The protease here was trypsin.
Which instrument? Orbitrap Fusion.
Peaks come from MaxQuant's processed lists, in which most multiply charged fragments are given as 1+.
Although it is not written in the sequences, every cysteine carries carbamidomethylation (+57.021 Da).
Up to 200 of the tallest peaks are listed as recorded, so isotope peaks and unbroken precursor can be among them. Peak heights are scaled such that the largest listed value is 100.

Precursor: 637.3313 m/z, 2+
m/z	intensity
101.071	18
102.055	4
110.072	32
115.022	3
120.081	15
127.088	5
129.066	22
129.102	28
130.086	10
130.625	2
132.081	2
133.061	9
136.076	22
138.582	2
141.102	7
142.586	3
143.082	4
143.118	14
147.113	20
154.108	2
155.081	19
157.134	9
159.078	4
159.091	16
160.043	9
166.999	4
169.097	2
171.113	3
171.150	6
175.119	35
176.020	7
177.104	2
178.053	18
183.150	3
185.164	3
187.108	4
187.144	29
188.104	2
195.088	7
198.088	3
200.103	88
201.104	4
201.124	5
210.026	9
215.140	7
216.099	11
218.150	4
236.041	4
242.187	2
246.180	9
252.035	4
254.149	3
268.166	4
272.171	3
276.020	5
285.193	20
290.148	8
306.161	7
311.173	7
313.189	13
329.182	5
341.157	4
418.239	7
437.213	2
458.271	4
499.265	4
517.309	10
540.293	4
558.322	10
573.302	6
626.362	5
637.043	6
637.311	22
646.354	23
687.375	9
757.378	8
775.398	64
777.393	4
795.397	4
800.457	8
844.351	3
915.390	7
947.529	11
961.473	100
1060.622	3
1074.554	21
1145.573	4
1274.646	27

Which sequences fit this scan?
* GAALWEEVKDR, almost certain, 99%

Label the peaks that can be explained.
* 101.071 = a(2)
* 102.055 = imm E
* 129.066 = b(2)
* 143.082 = internal AA
* 159.091 = imm W
* 175.119 = y(1)
* 200.103 = b(3)
* 201.104 = b(3) isotope
* 285.193 = a(4)
* 290.148 = y(2)
* 313.189 = b(4)
* 418.239 = y(3)
* 499.265 = b(5)
* 517.309 = y(4)
* 573.302 = y(9)++
* 646.354 = y(5)
* 757.378 = y(6)-H2O
* 775.398 = y(6)
* 961.473 = y(7)
* 1074.554 = y(8)

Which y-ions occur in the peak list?
y1, y2, y3, y4, y5, y6, y7, y8 and y9.

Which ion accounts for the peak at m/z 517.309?
That peak, m/z 517.309, is y(4): the last 4 residues (VKDR), charge 1+.

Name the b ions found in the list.
b2, b3, b4 and b5.